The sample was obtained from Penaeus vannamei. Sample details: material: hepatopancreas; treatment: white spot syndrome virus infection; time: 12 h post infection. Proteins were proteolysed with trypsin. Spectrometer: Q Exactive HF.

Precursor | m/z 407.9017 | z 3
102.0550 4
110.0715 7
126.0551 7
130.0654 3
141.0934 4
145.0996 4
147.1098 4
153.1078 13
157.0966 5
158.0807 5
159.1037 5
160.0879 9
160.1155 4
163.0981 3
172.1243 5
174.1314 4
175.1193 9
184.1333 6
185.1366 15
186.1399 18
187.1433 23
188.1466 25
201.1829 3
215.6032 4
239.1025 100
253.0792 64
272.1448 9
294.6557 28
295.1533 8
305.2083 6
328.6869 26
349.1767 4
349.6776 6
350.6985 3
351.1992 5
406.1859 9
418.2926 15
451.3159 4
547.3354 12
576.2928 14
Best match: [iTRAQ8plex]-LEVGIAC[Carbamidomethyl]R
Chance of being right: 0.70
Close rivals: anything else - 0.30
Precursor neutral mass: 1220.683 Da
Fragment annotation: E immonium at 102.0550, y1 at 175.1193, y3 at 406.1859, b1 at 418.2926, b2 at 547.3354, y5 at 576.2928